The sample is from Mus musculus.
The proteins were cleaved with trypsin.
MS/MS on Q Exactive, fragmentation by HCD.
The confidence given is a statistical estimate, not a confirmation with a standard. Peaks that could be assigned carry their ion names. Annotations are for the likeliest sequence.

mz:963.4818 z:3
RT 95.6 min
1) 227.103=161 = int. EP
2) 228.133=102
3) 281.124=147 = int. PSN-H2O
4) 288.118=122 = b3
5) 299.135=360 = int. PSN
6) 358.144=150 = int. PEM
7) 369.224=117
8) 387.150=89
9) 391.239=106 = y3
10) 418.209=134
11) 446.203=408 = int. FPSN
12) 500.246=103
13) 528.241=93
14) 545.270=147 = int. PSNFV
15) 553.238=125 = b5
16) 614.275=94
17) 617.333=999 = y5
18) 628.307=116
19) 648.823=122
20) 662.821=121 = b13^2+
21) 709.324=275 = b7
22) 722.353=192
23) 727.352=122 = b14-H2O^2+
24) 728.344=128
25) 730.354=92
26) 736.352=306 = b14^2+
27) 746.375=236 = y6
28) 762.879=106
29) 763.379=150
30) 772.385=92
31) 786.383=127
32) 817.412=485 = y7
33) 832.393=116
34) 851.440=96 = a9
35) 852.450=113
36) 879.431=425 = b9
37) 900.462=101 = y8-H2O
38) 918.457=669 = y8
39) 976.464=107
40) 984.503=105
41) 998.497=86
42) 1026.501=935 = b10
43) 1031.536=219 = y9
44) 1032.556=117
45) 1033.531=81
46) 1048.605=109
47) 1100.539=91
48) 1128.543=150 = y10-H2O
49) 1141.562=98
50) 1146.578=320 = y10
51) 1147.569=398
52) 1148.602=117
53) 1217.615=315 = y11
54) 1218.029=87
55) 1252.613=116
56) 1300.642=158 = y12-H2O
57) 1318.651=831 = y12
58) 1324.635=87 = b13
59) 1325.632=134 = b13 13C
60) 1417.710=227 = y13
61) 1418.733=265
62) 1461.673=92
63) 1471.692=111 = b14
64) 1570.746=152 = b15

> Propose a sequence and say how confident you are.
GETHQGVGLFPSNFVTADLTAEPEMIK (confidence 0.99)

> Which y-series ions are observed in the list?
y3, y5, y6, y7, y8, y9, y10, y11, y12 and y13.

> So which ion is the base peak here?
That peak, m/z 617.333, is y5: the last 5 residues (PEMIK), charge 1+.

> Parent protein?
Signal transducing adapter molecule 1 (Stam, P70297), residues 250 to 276.

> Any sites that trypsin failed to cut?
Zero missed sites.